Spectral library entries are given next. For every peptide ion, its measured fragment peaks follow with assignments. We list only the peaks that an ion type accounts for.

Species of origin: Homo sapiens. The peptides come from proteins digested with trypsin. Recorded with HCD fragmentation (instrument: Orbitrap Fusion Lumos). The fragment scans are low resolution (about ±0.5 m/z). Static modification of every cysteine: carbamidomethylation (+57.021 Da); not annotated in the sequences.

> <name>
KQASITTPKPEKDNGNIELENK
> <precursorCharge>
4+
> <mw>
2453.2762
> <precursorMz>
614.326
m/z | Relative intensity | Ion
----- | ----- | -----
1499.74 | 0.40 | y13
1030.49 | 0.23 | y9
750.67 | 0.43 | y13^2
745.40 | 0.38 | y6
632.34 | 0.77 | y5
609.88 | 0.33 | parent-H2O^4
503.31 | 0.95 | y4
500.32 | 0.29 | a5
486.21 | 0.23 | y4-NH3
415.24 | 0.28 | b4
398.20 | 0.24 | b4-NH3
390.18 | 0.23 | y3
261.12 | 1.00 | y2
257.13 | 0.27 | b2
244.13 | 0.58 | y2-NH3
243.12 | 0.33 | y2-H2O
240.13 | 0.48 | b2-NH3
239.19 | 0.23 | b2-H2O
Probability correct: 99%